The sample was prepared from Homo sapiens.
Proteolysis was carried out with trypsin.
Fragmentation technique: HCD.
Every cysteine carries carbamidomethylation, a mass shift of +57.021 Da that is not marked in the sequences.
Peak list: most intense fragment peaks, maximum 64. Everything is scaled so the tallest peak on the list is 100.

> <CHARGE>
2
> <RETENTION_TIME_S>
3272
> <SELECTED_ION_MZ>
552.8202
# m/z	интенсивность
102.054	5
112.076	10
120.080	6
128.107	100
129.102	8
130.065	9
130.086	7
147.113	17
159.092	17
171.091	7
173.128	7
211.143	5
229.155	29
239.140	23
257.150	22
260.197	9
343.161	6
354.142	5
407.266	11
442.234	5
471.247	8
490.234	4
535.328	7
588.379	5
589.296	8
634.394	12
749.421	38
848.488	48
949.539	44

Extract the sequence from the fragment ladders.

The 2+ precursor ion, m/z 552.8202, has neutral mass 1103.626 Da.

y ions, from the C-terminus, starting at water plus a proton (19.018):
y1 147.113: +128.095 = K
y2 260.197: +113.084 = L/I
y3 407.266: +147.069 = F
y4 535.328: +128.062 = Q
y5 634.394: +99.066 = V
y6 749.421: +115.027 = D
y7 848.488: +99.067 = V
y8 949.539: +101.051 = T
From the final y ion to the whole peptide (MH+): 155.09 = L/I with the terminal +42.01

The b-ion series, read from the N-terminus, with a start of 1.007 (one proton):
b2 257.150: +256.143 = possibly K + Q (order not shown)
b4 471.247: +214.097 = possibly D + V (order not shown)

We match the spectrum to (ac)-LTVDVQFLK, calculated mass 1103.623 Da. The masses do not tell L from I, so that choice is not read from the ladders.

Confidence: secure, 99%
Peak labels: {"y1": 147.113, "y2": 260.197, "y3": 407.266, "y4": 535.328, "y5": 634.394, "y6": 749.421, "y7": 848.488, "y8": 949.539, "b2": 257.150, "b4": 471.247, "y1-H2O": 129.102, "y1-NH3": 130.086, "b2-H2O": 239.140, "a1": 128.107, "a2": 229.155, "internal DVQ": 343.161, "internal VDVQ": 442.234, "internal DVQF": 490.234, "F immonium": 120.080}